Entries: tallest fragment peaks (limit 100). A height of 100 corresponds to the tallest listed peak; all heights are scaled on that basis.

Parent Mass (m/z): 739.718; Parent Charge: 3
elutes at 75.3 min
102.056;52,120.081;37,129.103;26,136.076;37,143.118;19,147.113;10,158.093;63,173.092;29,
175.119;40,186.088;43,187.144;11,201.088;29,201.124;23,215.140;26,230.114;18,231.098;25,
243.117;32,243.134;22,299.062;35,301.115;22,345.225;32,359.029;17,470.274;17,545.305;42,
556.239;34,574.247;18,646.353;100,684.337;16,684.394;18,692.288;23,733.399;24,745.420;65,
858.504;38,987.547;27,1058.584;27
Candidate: [Carbamidomethyl]-GADSSVLELTEAELVTAEAVR
Reliability: fair, 70%
Neutral mass: 2216.132 Da
Annotation: 646.353 y6+; 745.420 y7+; 158.093 a2+; 102.056 immonium E; 186.088 b2+; 545.305 y5+; 175.119 y1+; 858.504 y8+; 556.239 b6-H2O+; 345.225 y3+; 173.092 TA internal; 201.088 EA internal; 987.547 y9+; 1058.584 y10+; 215.140 LT internal; 231.098 TE internal; 201.124 VT internal; 243.134 LE internal; 301.115 b3+; 574.247 b6+; 187.144 LT-CO internal

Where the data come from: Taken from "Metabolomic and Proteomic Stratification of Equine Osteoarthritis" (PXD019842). The sample derives from Equus caballus. The sample: material: synovial fluid; extract: ProteoMiner depleted. For digestion, trypsin was used. Tandem mass spectra were obtained on Q Exactive.